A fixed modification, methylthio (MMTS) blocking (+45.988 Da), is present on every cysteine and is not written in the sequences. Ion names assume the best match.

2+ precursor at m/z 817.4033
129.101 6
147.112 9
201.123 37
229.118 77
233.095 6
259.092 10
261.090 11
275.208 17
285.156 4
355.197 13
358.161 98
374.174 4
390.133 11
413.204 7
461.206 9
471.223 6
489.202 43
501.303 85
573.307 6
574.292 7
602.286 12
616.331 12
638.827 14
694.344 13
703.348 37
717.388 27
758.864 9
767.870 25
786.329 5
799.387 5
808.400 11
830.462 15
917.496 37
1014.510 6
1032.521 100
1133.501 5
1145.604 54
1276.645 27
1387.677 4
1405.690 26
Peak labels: 147.112 = y1+, 275.208 = y2+, 501.303 = y4+, 616.331 = y5+, 830.462 = y7+, 917.496 = y8+, 1032.521 = y9+, 1145.604 = y10+, 573.307 = y10++, 1276.645 = y11+, 638.827 = y11++, 1405.690 = y12+, 703.348 = y12++, 767.870 = y13++, 229.118 = b2+, 358.161 = b3+, 489.202 = b4+, 602.286 = b5+, 1133.501 = b10+, 129.101 = y1-H2O+, 1014.510 = y9-H2O+, 1387.677 = y12-H2O+, 694.344 = y12-H2O++, 758.864 = y13-H2O++, 786.329 = b7-H2O+, 201.123 = a2+, 461.206 = a4+, 574.292 = a5+, 808.400 = precursor-H2O++, 233.095 = int EM-CO, 259.092 = int EE, 261.090 = int EM, 355.197 = int PEK, 374.174 = int EMI, 390.133 = int EEM
Top hit: VEEMIDSITDPEKK, probability 99%
Modified residues: none | Formula: C69H116N16O27S | Calculated mass: 1632.7917 Da | Precursor error: +0.2 ppm | Cleavages seen: 11 of 13 | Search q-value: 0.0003 | From protein: F-BAR domain-containing protein (HPBE_LOCUS9834, A0A3P7ZEG5) | Position in protein: 642-655 | Residues whose order the peaks leave open: I8-T9, P11-E12

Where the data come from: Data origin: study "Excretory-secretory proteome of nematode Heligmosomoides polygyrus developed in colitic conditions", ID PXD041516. The specimen is from Heligmosomoides polygyrus bakeri. Sample details: material: excretory-secretory products; time: L4 stage (6 days post infection). For digestion, trypsin was used. Instrument: LTQ Orbitrap Elite.